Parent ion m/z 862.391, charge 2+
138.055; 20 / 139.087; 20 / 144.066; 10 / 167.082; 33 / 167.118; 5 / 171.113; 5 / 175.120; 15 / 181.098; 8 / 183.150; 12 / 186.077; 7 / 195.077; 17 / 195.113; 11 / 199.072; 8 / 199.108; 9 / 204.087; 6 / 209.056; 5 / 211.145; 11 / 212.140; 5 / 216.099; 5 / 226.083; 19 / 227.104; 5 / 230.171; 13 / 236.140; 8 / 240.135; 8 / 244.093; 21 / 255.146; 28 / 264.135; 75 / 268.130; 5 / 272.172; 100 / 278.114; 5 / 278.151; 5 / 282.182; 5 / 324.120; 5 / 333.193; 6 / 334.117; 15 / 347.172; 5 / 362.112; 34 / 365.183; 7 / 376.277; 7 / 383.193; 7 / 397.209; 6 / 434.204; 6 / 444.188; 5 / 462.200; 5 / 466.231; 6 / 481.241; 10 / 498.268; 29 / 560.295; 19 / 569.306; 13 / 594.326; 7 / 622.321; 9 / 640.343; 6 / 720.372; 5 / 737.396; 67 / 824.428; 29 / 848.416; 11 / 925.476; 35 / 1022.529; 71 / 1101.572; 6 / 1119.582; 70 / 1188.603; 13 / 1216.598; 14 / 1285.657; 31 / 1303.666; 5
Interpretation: [TMT6plex]-S[Phospho]RS[Phospho]RRRPS[Phospho]PR
Match confidence: high
PTMs: a TMT 6/10/11-plex tag on the N-terminus, phosphorylation on S1, phosphorylation on S3 and phosphorylation on S8
Molecular formula: C57[13C]4H114N26[15N]O25P3
Residues whose order the peaks leave open: S1-R4
Ions assigned: {"y2": 272.17, "b7": 1285.66, "y2-NH3": 255.15, "y1": 175.12, "cleaved tag": 230.17, "b6": 1188.60, "y6": 848.42, "y5-H3PO4": 594.33}

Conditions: This one is from Mus musculus. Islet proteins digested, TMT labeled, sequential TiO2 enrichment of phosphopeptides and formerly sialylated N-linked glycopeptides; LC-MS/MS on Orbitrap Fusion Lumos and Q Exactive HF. Sample details: strain: C57BL/6J; material: pancreatic islets.